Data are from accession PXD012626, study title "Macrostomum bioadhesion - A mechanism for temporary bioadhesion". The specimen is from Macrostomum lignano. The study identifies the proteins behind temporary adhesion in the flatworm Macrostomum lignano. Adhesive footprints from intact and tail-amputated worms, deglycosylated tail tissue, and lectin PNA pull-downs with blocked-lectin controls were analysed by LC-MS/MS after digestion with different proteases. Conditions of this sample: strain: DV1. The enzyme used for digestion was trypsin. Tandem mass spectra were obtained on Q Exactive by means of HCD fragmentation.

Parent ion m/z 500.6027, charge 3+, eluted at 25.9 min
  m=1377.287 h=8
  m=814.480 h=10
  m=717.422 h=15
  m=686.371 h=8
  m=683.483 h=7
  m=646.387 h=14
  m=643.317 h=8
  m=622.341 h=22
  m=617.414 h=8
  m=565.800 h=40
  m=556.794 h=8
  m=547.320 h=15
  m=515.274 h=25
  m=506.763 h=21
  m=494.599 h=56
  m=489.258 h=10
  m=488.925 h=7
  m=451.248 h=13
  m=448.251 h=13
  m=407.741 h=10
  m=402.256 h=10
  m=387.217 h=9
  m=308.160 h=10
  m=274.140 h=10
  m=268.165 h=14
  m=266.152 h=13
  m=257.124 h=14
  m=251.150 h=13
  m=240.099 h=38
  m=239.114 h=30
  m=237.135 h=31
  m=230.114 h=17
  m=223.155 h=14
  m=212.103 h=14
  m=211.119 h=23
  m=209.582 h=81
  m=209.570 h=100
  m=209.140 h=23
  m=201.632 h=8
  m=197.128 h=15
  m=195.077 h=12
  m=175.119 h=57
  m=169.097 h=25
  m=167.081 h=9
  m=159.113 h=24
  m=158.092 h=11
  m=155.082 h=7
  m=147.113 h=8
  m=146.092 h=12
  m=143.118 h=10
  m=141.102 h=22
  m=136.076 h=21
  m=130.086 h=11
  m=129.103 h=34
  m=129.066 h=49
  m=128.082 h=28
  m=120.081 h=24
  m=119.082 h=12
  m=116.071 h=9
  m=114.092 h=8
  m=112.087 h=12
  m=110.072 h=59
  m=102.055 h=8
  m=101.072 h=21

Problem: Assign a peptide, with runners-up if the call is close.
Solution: QQLTQQLEEARR
Assignment confidence: very high
Other candidates: -

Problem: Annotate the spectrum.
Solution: y1 (175.119) | prec-H2O(3+) (494.599) | y9(2+) (565.800) | b2-NH3 (240.099) | b2-H2O (239.114) | y8(2+) (515.274) | y10(2+) (622.341) | a1 (101.072) | y8-NH3(2+) (506.763) | b2 (257.124) | y7(2+) (451.248) | y4(2+) (266.152) | immonium R-NH3 (112.087) | y1-NH3 (158.092) | y3 (402.256) | y6(2+) (387.217) | immonium E (102.055) | y11(2+) (686.371) | y5-NH3 (643.317) | y9-H2O(2+) (556.794) | y3(2+) (201.632)